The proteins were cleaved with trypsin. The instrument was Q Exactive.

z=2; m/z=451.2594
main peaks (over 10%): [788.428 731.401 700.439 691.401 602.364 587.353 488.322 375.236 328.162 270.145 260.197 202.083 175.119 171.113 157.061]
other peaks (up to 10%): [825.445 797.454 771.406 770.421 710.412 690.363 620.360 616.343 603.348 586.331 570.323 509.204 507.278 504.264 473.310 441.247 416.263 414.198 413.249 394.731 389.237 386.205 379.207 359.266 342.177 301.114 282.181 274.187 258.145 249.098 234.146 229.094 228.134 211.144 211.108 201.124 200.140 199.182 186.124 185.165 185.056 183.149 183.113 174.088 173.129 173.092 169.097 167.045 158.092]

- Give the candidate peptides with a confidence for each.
  IGENITVR
Confidence: 0.99

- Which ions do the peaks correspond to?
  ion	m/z
y_1	175.119
y_2	274.187
y_3	375.236
y_4	488.322
y_5	602.364
y_6	731.401
y_7	788.428
b_2	171.113
b_4	414.198
y_1-NH3	158.092
y_7-H2O	770.421
y_7-NH3	771.406
y_7-NH3²⁺	386.205
internal TV-CO	173.129
internal TV-H2O	183.113
internal NI-CO	200.140
internal TV	201.124
internal NI	228.134
internal GEN	301.114

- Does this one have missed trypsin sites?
  No.

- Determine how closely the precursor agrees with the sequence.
  Calculation gives m/z 451.2587, hence an error of +1.5 ppm.

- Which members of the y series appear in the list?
  y1, y2, y3, y4, y5, y6 and y7.

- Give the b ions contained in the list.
  b2 and b4.